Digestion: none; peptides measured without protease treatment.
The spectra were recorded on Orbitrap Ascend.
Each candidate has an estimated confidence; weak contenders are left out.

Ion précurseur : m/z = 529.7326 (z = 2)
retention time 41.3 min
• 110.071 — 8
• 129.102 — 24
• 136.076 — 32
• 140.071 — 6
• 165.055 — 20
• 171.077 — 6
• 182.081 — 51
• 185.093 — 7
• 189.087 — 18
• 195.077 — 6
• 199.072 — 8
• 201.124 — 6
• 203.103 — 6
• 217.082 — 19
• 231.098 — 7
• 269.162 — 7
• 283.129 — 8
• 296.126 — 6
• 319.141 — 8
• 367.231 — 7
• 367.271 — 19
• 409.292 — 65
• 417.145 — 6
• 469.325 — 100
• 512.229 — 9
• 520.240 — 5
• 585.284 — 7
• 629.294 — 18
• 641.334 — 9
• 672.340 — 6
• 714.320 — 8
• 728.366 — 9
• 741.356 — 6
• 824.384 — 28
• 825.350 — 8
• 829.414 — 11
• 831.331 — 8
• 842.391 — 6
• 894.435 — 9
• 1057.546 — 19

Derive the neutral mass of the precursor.
By the relation M = (m/z − 1.00728) × 2, M is 1057.451 Da.

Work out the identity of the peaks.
{"imm. H": 110.071, "a2": 189.087, "b2-H2O": 199.072, "b2": 217.082, "y2": 269.162, "y5": 585.284, "y6": 714.320, "y7-H2O": 824.384, "y7-NH3": 825.350, "y7": 842.391}

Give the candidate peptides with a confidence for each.
1. SEQEMNAHL, 99%

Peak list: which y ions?
y2, y5, y6 and y7.

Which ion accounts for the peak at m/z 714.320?
Ion: y6. m/z: 714.320. Corresponds to the last 6 residues (EMNAHL), charge 1+.

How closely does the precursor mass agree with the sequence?
Since the calculated m/z is 529.7322, the error works out to +0.7 ppm.